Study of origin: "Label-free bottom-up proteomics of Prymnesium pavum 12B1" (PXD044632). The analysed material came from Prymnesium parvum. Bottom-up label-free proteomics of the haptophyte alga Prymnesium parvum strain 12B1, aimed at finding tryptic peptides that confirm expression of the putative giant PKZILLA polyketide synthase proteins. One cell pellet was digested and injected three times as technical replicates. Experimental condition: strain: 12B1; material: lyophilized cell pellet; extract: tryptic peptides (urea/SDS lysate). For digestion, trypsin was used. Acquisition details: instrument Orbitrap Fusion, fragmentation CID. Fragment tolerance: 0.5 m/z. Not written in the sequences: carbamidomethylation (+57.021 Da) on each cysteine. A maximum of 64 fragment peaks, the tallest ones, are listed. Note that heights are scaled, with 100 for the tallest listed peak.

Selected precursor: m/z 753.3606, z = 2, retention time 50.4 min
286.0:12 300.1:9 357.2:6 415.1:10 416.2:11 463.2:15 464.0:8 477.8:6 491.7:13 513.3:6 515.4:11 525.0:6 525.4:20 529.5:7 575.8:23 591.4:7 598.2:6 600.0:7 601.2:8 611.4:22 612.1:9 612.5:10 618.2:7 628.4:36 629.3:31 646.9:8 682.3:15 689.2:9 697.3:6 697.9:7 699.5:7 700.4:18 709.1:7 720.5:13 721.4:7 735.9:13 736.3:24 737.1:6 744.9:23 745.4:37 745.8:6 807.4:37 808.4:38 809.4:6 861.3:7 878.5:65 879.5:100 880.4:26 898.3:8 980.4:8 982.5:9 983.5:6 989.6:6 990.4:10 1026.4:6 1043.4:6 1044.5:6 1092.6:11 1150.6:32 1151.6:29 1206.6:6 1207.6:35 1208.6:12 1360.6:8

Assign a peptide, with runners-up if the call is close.
IWDNVASEQSTQK
Match probability: 0.99

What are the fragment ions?
y4: 463.2
y5: 591.4
y6: 720.5
y7: 807.4
y8: 878.5
y11: 1206.6
b2: 300.1
b3: 415.1
b5: 628.4
b6: 699.5
b9: 1043.4
b5-NH3: 611.4
b6-NH3: 682.3
b9-NH3: 1026.4
y6 isotope: 721.4

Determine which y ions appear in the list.
y4, y5, y6, y7, y8 and y11.

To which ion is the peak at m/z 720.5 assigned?
At m/z 720.5 the ion is y6, which denotes the last 6 residues (EQSTQK), charge 1+.

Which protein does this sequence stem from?
Inositol 1,4,5-trisphosphate receptor (AB1Y20_010572, A0AB34IS99), residues 790 to 802.